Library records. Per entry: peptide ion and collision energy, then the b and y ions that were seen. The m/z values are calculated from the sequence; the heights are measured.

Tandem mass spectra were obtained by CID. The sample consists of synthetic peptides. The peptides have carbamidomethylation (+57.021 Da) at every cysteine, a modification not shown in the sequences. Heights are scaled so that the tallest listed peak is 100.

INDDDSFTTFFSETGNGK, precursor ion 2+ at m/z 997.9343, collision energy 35
318.18	3	y3
343.16	5	b3
375.20	11	y4
458.19	5	b4
476.25	23	y5
544.26	1	y10^2+
573.22	14	b5
605.29	16	y6
660.25	8	b6
668.31	3	y12^2+
692.32	75	y7
769.34	4	y14^2+
807.32	22	b7
839.39	100	y8
884.37	15	y16^2+
908.36	16	b8
941.39	22	y17^2+
986.46	56	y9
1009.41	5	b9
1087.51	71	y10
1156.48	18	b10
1188.55	87	y11
1303.55	18	b11
1335.62	29	y12
1390.58	3	b12
1422.65	23	y13
1519.62	10	b13
1537.68	12	y14
1620.67	5	b14
1652.71	7	y15
1677.69	1	b15
1767.73	7	y16
1791.73	4	b16
1848.76	2	b17
1881.78	1	y17

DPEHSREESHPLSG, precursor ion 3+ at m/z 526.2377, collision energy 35
163.07	5	y2
213.09	1	b2
240.10	1	b4^2+
276.16	1	y3
299.15	1	y6^2+
342.13	3	b3
361.66	2	b6^2+
373.21	30	y4
426.19	4	b7^2+
428.20	2	y8^2+
479.19	4	b4
490.71	5	b8^2+
506.25	3	y9^2+
510.27	1	y5
534.22	2	b9^2+
549.76	11	y10^2+
566.22	1	b5
597.30	2	y6
602.75	100	b10^2+
618.29	33	y11^2+
651.28	12	b11^2+
682.81	13	y12^2+
707.82	56	b12^2+
722.32	1	b6
726.34	2	y7
731.34	1	y13^2+
751.34	1	b13^2+
851.36	1	b7
855.38	1	y8
980.41	1	b8
1067.44	2	b9
1204.50	1	b10

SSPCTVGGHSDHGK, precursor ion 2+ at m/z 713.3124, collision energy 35
204.13	1	y2
272.12	3	b3
341.19	12	y3
432.15	1	b4
442.19	1	b9^2+
447.21	3	y9^2+
456.22	3	y4
533.20	2	b5
543.22	7	b11^2+
543.25	7	y5
577.75	2	y11^2+
611.75	1	b12^2+
626.28	100	y12^2+
632.27	6	b6
640.26	2	b13^2+
669.80	11	y13^2+
689.29	4	b7
737.33	3	y7
746.31	1	b8
794.35	24	y8
883.37	3	b9
893.42	8	y9
970.40	3	b10
994.47	9	y10
1085.43	10	b11
1154.50	2	y11
1222.49	3	b12
1251.55	2	y12
1279.51	2	b13
1338.59	1	y13

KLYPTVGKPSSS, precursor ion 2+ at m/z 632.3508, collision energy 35
193.08	1	y2
242.19	4	b2
280.11	2	y3
331.18	1	y7^2+
377.17	22	y4
380.22	1	b7^2+
381.70	1	y8^2+
405.25	28	b3
430.23	8	y9^2+
444.27	1	b8^2+
492.80	1	b9^2+
502.30	3	b4
505.26	3	y5
511.76	17	y10^2+
536.31	2	b10^2+
562.28	21	y6
568.30	1	y11^2+
579.83	5	b11^2+
603.35	2	b5
661.35	6	y7
702.42	16	b6
759.44	4	b7
762.40	7	y8
859.45	100	y9
887.53	32	b8
984.59	1	b9
1022.52	34	y10
1071.62	1	b10
1135.60	17	y11
1158.65	1	b11

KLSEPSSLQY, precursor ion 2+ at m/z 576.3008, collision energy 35
182.08	20	y1
242.19	5	b2
310.14	17	y2
329.22	5	b3
365.19	1	b7^2+
421.73	9	b8^2+
423.22	5	y3
458.26	76	b4
485.76	93	b9^2+
510.26	3	y4
555.31	3	b5
597.29	2	y5
642.35	9	b6
694.34	60	y6
729.38	13	b7
823.38	7	y7
842.46	56	b8
910.42	5	y8
970.52	100	b9

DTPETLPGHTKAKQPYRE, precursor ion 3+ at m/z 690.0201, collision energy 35
217.08	2	b2
234.12	1	y3^2+
282.64	1	y4^2+
304.16	1	y2
314.13	1	b3
410.72	1	y6^2+
443.18	2	b4
446.24	1	y7^2+
467.22	1	y3
510.29	2	y8^2+
525.25	1	b10^2+
544.22	2	b5
560.81	2	y9^2+
564.28	8	y4
589.30	1	b11^2+
629.34	3	y10^2+
657.31	13	b6
688.86	1	b13^2+
692.34	1	y5
706.38	100	y12^2+
752.89	4	b14^2+
754.36	3	b7
762.92	22	y13^2+
801.42	1	b15^2+
811.38	1	b8
813.44	48	y14^2+
820.43	2	y6
877.96	19	y15^2+
882.95	1	b16^2+
891.47	3	y7
926.49	84	y16^2+
948.44	1	b9
1019.56	1	y8
1049.49	1	b10
1120.61	1	y9
1177.58	1	b11
1248.62	1	b12
1314.69	1	y11
1376.72	1	b13
1411.74	1	y12
1625.88	1	y14

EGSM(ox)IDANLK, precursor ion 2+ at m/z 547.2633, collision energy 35
187.07	1	b2
260.20	12	y2
274.10	1	b3
337.20	1	y6^2+
374.24	13	y3
410.72	6	y7^2+
421.14	1	b4
445.28	27	y4
454.23	15	y8^2+
482.74	1	y9^2+
534.22	4	b5
560.30	100	y5
649.25	2	b6
673.39	40	y6
720.29	1	b7
820.42	3	y7
834.33	1	b8
907.46	2	y8
947.41	1	b9
964.48	1	y9

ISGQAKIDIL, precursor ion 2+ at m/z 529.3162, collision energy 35
201.12	23	b2
245.19	15	y2
258.14	2	b3
301.20	1	y5^2+
336.72	1	y6^2+
349.71	1	b7^2+
360.21	2	y3
386.20	16	b4
400.75	1	y7^2+
407.23	36	b8^2+
429.26	12	y8^2+
457.24	22	b5
463.77	100	b9^2+
473.30	10	y4
585.34	14	b6
601.39	17	y5
672.43	28	y6
698.42	18	b7
800.49	5	y7
813.45	96	b8
857.51	54	y8
926.53	95	b9
944.54	17	y9

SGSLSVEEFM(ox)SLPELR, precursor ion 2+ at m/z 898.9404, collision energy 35
288.20	9	y2
345.18	1	b4
417.25	1	y3
432.21	1	b5
514.30	100	y4
531.28	1	b6
569.28	1	y9^2+
627.38	9	y5
660.32	1	b7
714.41	16	y6
726.86	1	y12^2+
783.40	2	y13^2+
789.36	3	b8
826.91	1	y14^2+
855.42	1	y15^2+
861.45	11	y7
936.43	3	b9
1008.52	11	y8
1083.47	6	b10
1137.56	12	y9
1170.50	5	b11
1266.60	29	y10
1283.58	34	b12
1365.67	5	y11
1380.64	1	b13
1452.70	5	y12
1509.68	2	b14
1565.79	1	y13
1622.76	5	b15